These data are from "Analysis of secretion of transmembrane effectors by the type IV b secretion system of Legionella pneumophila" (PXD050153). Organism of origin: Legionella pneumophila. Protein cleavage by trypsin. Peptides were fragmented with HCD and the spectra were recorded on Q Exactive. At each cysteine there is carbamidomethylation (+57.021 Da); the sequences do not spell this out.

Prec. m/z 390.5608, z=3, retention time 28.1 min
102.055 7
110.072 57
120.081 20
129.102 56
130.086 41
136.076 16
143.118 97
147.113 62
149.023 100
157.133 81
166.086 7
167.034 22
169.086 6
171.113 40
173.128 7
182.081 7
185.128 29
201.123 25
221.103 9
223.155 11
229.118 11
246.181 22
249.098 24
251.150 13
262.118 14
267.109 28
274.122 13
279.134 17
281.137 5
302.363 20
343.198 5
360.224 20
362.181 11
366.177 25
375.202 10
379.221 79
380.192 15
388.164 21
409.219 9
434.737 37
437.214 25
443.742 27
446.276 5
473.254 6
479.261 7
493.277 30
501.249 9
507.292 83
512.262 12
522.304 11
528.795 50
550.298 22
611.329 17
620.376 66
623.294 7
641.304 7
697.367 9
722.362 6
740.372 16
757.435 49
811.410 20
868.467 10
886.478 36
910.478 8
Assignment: LAVEHIFNVK (0.99)
Elemental formula: C55H88N14O14 | Source protein: Large ribosomal subunit protein uL23 (rplW, Q5ZYP1) | Organism: Legionella pneumophila
Peak labels: internal AV-CO (143.118), y_4 (507.292), a_2 (157.133), y_6 2+ (379.221), y_5 (620.376), y_1 (147.113), imm H (110.072), y_1-H2O (129.102), y_9 2+ (528.795), y_6 (757.435), y_1-NH3 (130.086), internal AV (171.113), y_7-H2O 2+ (434.737), y_7 (886.478), y_8 2+ (493.277), b_2 (185.128), internal EH (267.109), y_7 2+ (443.742), internal VEH (366.177), internal AVEH (437.214), internal VE-CO (201.123), internal EH-H2O (249.098), y_2 (246.181), b_5 (550.298), y_3 (360.224), imm F (120.081), internal EHI (380.192), internal FN (262.118), internal HI (251.150), internal HIFN (512.262), a_5 (522.304), internal VE (229.118), internal HI-CO (223.155), internal EHI-H2O (362.181), internal IFN (375.202), y_7-H2O (868.467), internal VEHI (479.261), imm E (102.055), y_3-NH3 (343.198)